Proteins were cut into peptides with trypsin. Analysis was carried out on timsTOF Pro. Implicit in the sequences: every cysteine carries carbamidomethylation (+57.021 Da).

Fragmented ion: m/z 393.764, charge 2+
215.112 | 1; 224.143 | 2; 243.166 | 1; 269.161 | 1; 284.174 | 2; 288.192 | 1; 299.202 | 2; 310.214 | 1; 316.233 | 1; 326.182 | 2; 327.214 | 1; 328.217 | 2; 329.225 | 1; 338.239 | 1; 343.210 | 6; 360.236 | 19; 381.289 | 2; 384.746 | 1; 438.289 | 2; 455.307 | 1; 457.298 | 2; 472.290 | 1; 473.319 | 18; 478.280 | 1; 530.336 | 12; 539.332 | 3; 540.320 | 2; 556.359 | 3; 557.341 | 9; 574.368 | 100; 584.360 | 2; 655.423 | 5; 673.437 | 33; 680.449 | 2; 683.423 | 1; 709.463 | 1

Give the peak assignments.
m/z 328.217: y6-H2O++
m/z 343.210: y3-NH3
m/z 360.236: y3
m/z 455.307: y4-H2O
m/z 473.319: y4
m/z 556.359: y5-H2O
m/z 557.341: y5-NH3
m/z 574.368: y5
m/z 655.423: y6-H2O
m/z 673.437: y6

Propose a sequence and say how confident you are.
LVTLGKR (prob. 99%)

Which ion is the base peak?
The ion observed at m/z 574.368 is y5. It represents the last 5 residues (TLGKR), charge 1+.